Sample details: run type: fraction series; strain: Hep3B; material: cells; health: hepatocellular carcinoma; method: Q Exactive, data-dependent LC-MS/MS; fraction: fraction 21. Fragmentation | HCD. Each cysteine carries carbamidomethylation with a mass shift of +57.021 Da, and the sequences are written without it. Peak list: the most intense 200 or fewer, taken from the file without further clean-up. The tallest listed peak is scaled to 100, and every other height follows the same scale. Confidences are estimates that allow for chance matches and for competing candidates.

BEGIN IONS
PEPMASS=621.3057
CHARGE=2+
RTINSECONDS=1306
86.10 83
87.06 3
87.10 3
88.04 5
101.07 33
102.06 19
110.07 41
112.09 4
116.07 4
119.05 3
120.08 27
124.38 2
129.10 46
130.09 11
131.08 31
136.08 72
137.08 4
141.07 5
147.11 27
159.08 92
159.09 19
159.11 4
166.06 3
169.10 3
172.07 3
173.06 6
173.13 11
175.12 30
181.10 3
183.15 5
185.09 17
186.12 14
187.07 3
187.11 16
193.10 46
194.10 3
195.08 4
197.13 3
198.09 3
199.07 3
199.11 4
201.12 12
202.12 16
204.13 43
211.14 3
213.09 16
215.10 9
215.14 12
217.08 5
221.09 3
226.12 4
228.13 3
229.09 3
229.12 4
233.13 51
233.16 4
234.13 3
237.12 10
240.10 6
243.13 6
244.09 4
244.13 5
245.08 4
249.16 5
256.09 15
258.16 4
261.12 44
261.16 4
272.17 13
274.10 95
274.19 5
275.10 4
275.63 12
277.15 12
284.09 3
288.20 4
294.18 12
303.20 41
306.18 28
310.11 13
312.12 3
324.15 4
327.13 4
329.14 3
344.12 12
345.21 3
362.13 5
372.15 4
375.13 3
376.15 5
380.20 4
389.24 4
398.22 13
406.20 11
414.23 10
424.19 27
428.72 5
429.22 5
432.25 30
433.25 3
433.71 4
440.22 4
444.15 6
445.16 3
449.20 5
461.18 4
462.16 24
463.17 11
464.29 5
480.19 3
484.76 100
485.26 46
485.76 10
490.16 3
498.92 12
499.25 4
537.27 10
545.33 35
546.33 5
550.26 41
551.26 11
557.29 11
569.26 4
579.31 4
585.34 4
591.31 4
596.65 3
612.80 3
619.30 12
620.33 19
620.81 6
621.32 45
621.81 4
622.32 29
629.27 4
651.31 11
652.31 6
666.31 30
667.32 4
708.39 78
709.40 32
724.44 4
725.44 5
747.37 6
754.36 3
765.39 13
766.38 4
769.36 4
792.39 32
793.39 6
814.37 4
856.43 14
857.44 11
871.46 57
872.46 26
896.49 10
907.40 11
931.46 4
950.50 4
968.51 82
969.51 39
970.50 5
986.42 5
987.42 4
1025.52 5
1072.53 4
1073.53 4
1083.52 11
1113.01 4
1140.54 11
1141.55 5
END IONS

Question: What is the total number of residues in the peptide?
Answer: The peptide has 11 residues.

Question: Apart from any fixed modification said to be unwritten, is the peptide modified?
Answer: No.

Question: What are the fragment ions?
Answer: 147.11 y1+, 204.13 y2+, 303.20 y3+, 432.25 y4+, 545.33 y5+, 708.39 y6+, 871.46 y7+, 968.51 y8+, 484.76 y8++, 159.08 b2+, 274.10 b3+, 129.10 y1-H2O+, 130.09 y1-NH3+, 186.12 y2-H2O+, 187.11 y2-NH3+, 414.23 y4-H2O+, 950.50 y8-H2O+, 141.07 b2-H2O+, 256.09 b3-H2O+, 131.08 a2+, 173.06 internal-GD, 185.09 internal-DP-CO, 201.12 internal-EV-CO, 213.09 internal-DP, 215.14 internal-LE-CO, 229.12 internal-EV, 233.13 internal-PY-CO, 243.13 internal-LE, 249.16 internal-YL-CO, 261.12 internal-PY, 277.15 internal-YL, 327.13 internal-YY, 376.15 internal-DPY, 406.20 internal-YLE, 424.19 internal-PYY, 440.22 internal-YYL, 537.27 internal-PYYL, 569.26 internal-YYLE, 666.31 internal-PYYLE, 86.10 imm L/I, 88.04 imm D, 102.06 imm E, 136.08 imm Y, 87.10 imm L/I 13C, 137.08 imm Y 13C, 234.13 internal-PY-CO 13C, 275.10 b3+ 13C, 433.25 y4+ 13C, 485.26 y8++ 13C, 485.76 y8++ 13C2, 546.33 y5+ 13C, 667.32 internal-PYYLE 13C, 709.40 y6+ 13C, 872.46 y7+ 13C, 969.51 y8+ 13C

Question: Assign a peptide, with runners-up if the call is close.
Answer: TGDPYYLEVGK (prob. 0.99)